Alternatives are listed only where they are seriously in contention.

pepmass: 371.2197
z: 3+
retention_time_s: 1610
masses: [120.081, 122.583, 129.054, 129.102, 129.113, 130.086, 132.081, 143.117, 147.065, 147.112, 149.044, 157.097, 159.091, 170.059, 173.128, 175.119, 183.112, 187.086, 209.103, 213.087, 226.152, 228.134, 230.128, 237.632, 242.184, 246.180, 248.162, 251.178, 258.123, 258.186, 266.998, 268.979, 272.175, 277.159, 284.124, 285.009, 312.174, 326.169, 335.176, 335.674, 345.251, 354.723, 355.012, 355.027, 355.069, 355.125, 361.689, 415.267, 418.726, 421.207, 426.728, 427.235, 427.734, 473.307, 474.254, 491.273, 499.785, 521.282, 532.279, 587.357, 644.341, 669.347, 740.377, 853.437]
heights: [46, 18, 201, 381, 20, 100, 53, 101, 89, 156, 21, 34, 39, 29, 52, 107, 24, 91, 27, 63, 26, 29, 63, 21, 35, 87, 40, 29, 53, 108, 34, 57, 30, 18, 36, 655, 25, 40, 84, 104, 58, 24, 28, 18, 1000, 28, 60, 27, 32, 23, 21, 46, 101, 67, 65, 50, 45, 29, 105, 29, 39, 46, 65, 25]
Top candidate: IKPDANGAVVK
Certainty: 90%
PTMs: none | Chemical formula: C49H86N14O15 | Mass error: -2.2 ppm | Share of listed intensity explained: 21% | Backbone bonds with an ion: 7 of 10 | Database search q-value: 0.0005 | Source protein: RNA helicase (LOC100766941, G3IG24) | Protein's organism: Cricetulus griseus | Neutral mass: 1110.637 Da | Stretches of unproven order: P3-A5, G7-A8
Annotated peaks:
147.112: y1
246.180: y2
345.251: y3
173.128: y3^2+
473.307: y5
587.357: y6
499.785: y10^2+
242.184: b2
129.102: y1-H2O
130.086: y1-NH3
853.437: y9-NH3
426.728: y9-H2O^2+
491.273: y10-NH3^2+

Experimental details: Species of origin: Cricetulus griseus. Experimental condition: strain: CHO-K1 (monoclonal antibody producing); material: cells; medium: SFM-II; treatment: temperature shift to 31 °C. Digest: trypsin. The peptide ions were fragmented by HCD; the mass spectrometer was Orbitrap Eclipse.